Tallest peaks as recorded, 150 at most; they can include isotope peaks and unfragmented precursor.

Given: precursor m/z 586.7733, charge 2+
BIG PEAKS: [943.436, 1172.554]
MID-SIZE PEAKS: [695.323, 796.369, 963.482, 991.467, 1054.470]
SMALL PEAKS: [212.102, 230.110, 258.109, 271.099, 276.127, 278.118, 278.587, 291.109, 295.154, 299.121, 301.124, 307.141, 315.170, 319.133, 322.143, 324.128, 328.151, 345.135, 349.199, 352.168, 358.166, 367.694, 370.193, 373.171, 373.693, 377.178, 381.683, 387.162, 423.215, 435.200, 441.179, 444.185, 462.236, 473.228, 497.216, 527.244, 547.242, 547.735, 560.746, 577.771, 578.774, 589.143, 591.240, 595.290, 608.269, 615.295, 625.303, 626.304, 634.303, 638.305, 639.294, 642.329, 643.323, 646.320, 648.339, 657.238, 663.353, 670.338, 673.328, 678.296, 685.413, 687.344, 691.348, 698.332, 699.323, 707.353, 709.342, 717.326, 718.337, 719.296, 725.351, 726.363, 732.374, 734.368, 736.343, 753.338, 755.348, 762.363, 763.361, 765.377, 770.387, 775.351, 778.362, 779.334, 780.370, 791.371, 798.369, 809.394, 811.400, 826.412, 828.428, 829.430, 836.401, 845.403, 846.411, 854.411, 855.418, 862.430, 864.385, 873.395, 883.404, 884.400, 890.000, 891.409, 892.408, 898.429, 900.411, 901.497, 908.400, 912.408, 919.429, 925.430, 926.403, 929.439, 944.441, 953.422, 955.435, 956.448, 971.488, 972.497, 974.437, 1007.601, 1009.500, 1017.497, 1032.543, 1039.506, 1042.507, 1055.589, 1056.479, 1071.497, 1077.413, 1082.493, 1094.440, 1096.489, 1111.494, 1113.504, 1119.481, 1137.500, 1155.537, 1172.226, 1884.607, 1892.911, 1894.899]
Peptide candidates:
- TQFTGRYHY (confidence 99%)
Modified residues: none
Molecular formula: C54H73N15O15
Calculated mass: 1171.5411 Da
Precursor mass error: -7.7 ppm
Share of listed intensity explained: 70%
Cleavages seen: 8 of 8
From protein: NAD(P)H-hydrate epimerase (NAXE, Q8NCW5)
Location: 249-257
Neutral mass: 1171.532 Da
Order taken from the database: none
Labelled peaks:
1172.554: prec
943.436: y7
796.369: y6
1054.470: y8-NH3
963.482: a8
695.323: y5
991.467: b8
1071.497: y8
926.403: y7-NH3
854.411: b7
691.348: b6
577.771: prec-H2O++
826.412: a7
527.244: y8-H2O++
974.437: b8-NH3
779.334: y6-NH3
944.441: y7 M+1
230.110: b2
678.296: y5-NH3
925.430: y7-H2O
377.178: b3
462.236: int. FTGR
855.418: b7 M+1
663.353: a6
638.305: y4
778.362: y6-H2O
836.401: b7-H2O
315.170: int. TGR
301.124: y2-H2O
212.102: b2-H2O

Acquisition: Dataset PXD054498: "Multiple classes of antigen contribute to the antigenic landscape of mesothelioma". The sample material stems from Homo sapiens. Sample conditions: material: pleural effusion cells; clinical group: epithelioid malignant pleural mesothelioma; extract: HLA class I peptides (W6/32 immunoprecipitation). Digestion protocol: none (no protease). Source instrument: Bruker Daltonics timsTOF series.